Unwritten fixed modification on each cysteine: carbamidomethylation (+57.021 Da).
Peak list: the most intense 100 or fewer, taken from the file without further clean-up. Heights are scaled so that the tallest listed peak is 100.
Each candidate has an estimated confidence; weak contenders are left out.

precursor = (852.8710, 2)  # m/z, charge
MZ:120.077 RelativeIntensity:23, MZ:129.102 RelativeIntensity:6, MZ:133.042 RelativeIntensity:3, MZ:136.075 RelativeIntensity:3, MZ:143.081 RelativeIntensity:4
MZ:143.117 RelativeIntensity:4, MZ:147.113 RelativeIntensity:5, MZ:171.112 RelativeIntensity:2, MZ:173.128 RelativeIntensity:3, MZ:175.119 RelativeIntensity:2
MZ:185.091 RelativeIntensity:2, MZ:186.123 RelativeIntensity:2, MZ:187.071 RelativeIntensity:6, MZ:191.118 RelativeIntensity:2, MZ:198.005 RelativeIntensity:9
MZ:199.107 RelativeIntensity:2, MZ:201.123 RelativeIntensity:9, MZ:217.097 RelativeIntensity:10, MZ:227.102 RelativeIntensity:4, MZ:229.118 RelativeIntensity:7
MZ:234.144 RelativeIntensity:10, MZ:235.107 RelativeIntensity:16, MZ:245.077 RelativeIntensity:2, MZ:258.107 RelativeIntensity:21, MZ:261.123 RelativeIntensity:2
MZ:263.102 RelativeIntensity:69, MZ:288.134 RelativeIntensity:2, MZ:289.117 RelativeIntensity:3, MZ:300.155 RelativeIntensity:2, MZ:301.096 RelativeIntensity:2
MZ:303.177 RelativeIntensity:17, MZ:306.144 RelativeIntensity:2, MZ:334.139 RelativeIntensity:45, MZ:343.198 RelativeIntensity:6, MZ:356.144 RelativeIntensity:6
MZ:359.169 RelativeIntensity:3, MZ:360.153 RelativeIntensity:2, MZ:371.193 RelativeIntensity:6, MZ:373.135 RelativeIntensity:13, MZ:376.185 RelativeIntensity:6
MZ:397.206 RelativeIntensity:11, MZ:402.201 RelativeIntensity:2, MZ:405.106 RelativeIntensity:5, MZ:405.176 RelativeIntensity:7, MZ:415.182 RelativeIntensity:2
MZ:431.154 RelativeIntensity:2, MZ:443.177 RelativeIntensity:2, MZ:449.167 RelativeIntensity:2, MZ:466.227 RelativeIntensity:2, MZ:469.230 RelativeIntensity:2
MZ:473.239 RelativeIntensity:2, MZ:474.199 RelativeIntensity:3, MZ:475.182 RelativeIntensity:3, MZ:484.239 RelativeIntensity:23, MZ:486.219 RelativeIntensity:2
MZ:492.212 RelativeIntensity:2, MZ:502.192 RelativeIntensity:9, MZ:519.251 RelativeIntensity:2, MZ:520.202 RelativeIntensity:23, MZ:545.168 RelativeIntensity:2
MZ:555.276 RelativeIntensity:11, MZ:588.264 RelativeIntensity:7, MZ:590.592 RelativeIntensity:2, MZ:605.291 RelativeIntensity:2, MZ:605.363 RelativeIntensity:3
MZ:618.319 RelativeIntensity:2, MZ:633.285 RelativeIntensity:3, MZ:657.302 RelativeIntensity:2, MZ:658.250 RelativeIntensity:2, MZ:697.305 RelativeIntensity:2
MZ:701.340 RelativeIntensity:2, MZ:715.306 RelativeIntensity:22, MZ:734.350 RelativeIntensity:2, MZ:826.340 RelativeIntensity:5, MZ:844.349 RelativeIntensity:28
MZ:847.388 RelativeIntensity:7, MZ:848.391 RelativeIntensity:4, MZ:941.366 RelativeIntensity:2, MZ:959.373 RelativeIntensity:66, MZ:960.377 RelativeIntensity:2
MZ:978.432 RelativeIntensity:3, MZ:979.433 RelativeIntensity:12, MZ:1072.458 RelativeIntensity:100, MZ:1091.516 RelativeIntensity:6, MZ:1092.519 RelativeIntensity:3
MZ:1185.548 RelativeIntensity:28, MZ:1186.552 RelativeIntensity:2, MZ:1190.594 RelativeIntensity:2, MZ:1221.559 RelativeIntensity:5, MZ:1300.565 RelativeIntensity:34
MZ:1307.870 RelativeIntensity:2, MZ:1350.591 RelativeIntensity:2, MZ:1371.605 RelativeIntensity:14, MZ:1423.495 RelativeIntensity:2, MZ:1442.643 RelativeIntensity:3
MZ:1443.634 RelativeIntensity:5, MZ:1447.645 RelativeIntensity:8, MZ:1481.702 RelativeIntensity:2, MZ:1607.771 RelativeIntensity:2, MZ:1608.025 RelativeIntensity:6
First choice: FDAADIIDECASYSK
Probability correct: 99%
Modifications: only the fixed ones; Molecular formula: C73H109N17O28S; Calculated monoisotopic mass: 1703.7349 Da; Error: -4.4 ppm; Bond coverage: 13 of 14
Assignments: 147.113 y1; 234.144 y2; 397.206 y3; 484.239 y4; 555.276 y5; 715.306 y6; 844.349 y7; 959.373 y8; 1072.458 y9; 1185.548 y10; 1300.565 y11; 1371.605 y12; 1442.643 y13; 263.102 b2; 334.139 b3; 405.176 b4; 520.202 b5; 633.285 b6; 129.102 y1-H2O; 466.227 y4-H2O; 826.340 y7-H2O; 941.366 y8-H2O; 502.192 b5-H2O; 235.107 a2; 306.144 a3; 605.291 a6; 143.081 AA internal; 187.071 DA internal; 201.123 DI-CO internal; 229.118 DI internal; 245.077 DE internal; 258.107 DAA internal; 300.155 ADI internal; 371.193 AADI internal; 373.135 DAAD internal; 405.106 DEC internal; 133.042 immonium C(cam); 136.075 immonium Y; 960.377 y8 M+1; 1186.552 y10 M+1

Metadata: Source species: Schistosoma mansoni. Sample details: material: esophageal fragment of adult worm; time: adult, 45 days after mouse infection. The peptides come from proteins digested with trypsin. The instrument in this experiment was Q Exactive HF.